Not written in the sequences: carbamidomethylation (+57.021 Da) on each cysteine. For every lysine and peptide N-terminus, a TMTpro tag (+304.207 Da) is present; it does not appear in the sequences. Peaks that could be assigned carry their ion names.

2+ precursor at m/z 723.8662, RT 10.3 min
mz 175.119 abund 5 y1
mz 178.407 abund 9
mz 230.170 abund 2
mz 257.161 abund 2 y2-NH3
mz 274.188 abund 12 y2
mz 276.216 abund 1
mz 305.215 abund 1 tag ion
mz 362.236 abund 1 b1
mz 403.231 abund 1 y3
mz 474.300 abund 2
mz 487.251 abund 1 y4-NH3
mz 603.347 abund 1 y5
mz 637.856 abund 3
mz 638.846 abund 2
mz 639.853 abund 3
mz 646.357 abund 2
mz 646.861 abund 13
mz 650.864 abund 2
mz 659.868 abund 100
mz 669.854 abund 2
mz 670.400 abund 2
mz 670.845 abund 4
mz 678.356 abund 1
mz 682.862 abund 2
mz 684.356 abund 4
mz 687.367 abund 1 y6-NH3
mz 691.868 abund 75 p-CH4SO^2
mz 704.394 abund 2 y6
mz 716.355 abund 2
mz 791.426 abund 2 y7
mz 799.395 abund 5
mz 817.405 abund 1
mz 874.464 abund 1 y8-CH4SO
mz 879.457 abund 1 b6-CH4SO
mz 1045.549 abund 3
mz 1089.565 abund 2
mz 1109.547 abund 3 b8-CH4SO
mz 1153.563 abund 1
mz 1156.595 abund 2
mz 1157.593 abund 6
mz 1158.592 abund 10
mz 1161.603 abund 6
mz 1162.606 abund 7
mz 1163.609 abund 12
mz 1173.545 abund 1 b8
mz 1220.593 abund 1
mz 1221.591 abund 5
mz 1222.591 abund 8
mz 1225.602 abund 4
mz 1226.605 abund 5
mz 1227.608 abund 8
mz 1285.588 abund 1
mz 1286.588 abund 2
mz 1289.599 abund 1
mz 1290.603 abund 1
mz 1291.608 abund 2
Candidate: GM[+15.9949]M[+15.9949]STVTEVR (prob. 0.90)
Mods: oxidation on M2 and oxidation on M3 | Mass error: -0.0 ppm | Explained intensity: 31% | Order taken from the database: V6-T7

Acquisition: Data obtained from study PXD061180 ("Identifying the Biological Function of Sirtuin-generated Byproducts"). This sample is of Homo sapiens origin. Conditions of this sample: strain: HCT116; material: cell lysate; extract: soluble fraction after 48-58 °C heat gradient; multiplexed treatments: water control, O-acetyl-ADP-ribose, ADP-ribose, nicotinamide, NAD, AMP (1 mM each). The protein sample was treated with trypsin for digestion. Peptides were fragmented with HCD and the spectra were recorded on Orbitrap Fusion Lumos.